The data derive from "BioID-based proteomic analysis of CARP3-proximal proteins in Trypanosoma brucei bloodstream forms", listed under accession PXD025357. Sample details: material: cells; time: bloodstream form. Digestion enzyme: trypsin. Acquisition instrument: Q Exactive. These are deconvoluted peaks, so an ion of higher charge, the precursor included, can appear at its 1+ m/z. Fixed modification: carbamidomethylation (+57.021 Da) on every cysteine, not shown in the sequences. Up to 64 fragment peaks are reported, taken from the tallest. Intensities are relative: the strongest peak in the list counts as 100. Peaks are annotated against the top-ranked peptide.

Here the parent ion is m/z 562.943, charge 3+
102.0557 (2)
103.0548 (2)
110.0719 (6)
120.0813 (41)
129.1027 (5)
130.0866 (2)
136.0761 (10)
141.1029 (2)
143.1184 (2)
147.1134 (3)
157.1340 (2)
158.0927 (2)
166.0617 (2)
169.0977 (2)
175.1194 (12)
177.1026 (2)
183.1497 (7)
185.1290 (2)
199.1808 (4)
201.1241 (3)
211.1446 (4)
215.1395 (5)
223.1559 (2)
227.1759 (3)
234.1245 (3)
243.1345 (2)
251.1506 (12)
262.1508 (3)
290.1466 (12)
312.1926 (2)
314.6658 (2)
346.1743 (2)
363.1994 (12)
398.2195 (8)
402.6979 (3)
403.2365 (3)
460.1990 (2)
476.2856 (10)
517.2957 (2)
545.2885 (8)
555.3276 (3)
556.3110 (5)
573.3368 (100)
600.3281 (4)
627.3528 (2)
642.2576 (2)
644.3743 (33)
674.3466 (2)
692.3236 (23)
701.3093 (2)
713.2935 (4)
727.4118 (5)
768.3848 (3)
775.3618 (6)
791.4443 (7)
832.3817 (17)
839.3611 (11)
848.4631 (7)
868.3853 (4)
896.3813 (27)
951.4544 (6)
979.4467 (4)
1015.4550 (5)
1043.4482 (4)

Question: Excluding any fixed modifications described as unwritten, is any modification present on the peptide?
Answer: Yes. Modification(s): oxidation on M5 and oxidation on M6.

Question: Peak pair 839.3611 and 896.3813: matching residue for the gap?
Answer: That is a gap of 57.0202, so it matches glycine (G) (residue mass 57.0215).

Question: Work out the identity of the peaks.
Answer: 110.07 Imm-H, 120.08 Imm-F, 141.10 internal AP-CO, 158.09 y1-NH3, 169.10 internal AP, 175.12 y1, 183.15 internal PL-CO, 211.14 internal PL, 215.14 internal LT, 223.16 a2, 251.15 b2, 262.15 y2, 312.19 internal PLT, 346.17 y3-NH3, 363.20 y3, 398.22 b3, 476.29 y4, 517.30 a4, 545.29 b4, 555.33 y5-H2O, 556.31 y5-NH3, 573.34 y5, 627.35 y6-NH3, 644.37 y6, 692.32 b5, 775.36 b6-CH4SO, 791.44 y7, 832.38 b7-CH4SO, 839.36 b6, 848.46 y8, 868.39 a7, 896.38 b7, 979.45 b8-CH4SO, 1015.46 a8, 1043.45 b8

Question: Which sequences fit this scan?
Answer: LHFFM(ox)M(ox)GFAPLTSR [confident, 99%]

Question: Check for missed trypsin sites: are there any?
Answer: No missed sites.